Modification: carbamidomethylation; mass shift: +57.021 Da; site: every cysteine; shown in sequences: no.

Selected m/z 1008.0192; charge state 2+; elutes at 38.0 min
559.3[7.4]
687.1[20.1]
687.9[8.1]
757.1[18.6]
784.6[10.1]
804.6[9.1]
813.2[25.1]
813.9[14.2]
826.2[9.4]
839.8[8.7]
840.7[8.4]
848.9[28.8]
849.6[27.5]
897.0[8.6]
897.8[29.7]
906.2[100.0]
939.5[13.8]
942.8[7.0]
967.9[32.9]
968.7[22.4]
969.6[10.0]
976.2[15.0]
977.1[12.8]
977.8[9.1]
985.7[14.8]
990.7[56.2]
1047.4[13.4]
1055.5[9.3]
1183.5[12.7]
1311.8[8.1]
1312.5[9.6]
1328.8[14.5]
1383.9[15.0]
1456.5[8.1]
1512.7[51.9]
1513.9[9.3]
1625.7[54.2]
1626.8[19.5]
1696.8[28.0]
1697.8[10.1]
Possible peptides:
* KALVM[Oxidation]QPLASQEAEIANW (prob. 0.99)
Molecular formula: C89H143N23O28S
Monoisotopic mass: 2014.0194 Da
Error: +2.2 ppm
Intensity explained: 54%
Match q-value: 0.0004
Protein: Pyruvate:ferredoxin oxidoreductase (nifJ_3, A0A136WEC6)
Peak annotations: 559.3 b5, 687.1 b6, 757.1 b14++, 784.6 b7, 848.9 b16++, 906.2 b17++, 1047.4 y9, 1055.5 b10, 1183.5 b11, 1312.5 b12, 1328.8 y12, 1383.9 b13, 1456.5 y13, 1512.7 b14, 1625.7 b15, 1626.8 b15 isotope, 1696.8 b16, 1697.8 b16 isotope

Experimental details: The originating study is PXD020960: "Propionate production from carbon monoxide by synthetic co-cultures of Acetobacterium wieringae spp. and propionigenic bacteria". Organisms in this study: Acetobacterium wieringae and Anaerotignum neopropionicum DSM 3847. Sample details: strain: Acetobacterium wieringae strain JM + Anaerotignum neopropionicum DSM 3847; material: cell pellet; treatment: carbon monoxide with 20 mM acetate; medium: basal medium with 1 mM formate, 0.1 g/L yeast extract, 20 mM acetate, CO/N2/CO2 (50:30:20) headspace; time: day 15; extract: SDS lysate, in-gel trypsin digest; fraction: gel slice 1. Protease used: trypsin. Instrument = LTQ Orbitrap; fragmentation = CID. MS2 resolution: low (0.5 m/z tolerance).